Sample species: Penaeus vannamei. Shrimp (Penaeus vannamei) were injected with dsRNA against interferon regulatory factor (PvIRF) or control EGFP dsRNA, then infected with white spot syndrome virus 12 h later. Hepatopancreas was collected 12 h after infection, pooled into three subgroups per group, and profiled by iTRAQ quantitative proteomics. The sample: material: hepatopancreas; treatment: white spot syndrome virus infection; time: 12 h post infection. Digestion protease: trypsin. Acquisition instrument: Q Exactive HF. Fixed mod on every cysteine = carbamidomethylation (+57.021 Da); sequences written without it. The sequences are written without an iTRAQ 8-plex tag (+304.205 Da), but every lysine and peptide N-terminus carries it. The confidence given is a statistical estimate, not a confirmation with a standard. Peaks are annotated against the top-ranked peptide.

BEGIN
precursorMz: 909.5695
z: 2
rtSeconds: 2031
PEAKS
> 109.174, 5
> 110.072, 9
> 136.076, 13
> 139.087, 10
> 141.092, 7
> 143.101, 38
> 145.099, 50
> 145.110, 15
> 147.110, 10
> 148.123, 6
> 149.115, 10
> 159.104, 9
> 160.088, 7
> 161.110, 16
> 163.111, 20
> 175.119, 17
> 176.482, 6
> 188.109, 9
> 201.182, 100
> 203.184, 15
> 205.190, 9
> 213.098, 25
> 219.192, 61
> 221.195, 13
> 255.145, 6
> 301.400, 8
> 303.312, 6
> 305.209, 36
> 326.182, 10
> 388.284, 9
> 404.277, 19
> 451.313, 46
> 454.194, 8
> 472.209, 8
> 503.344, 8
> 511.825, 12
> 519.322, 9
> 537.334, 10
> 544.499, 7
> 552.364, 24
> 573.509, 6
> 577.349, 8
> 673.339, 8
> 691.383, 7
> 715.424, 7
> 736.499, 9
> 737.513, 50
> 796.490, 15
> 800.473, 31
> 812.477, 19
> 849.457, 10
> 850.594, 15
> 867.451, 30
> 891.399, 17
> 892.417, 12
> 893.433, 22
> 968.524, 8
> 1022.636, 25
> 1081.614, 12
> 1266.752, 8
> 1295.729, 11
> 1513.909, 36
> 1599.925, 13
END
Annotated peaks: 451.313 is y1 +K, 552.364 is y2 +T, 796.490 is y4 +MI, 968.524 is y6 +GD, 1081.614 is y7 +I, 737.513 is b1 +K, 850.594 is b2 +I, 1022.636 is b4 +GD, 511.825 is b4++, 577.349 is b5++ +M, 1266.752 is b6 +I
Call: KIGDMITK
Estimated probability: 0.98
PTMs: only the fixed ones
Calculated monoisotopic mass: 1817.1213 Da
Matched intensity: 21%
Residues the ladder does not order: G3-D4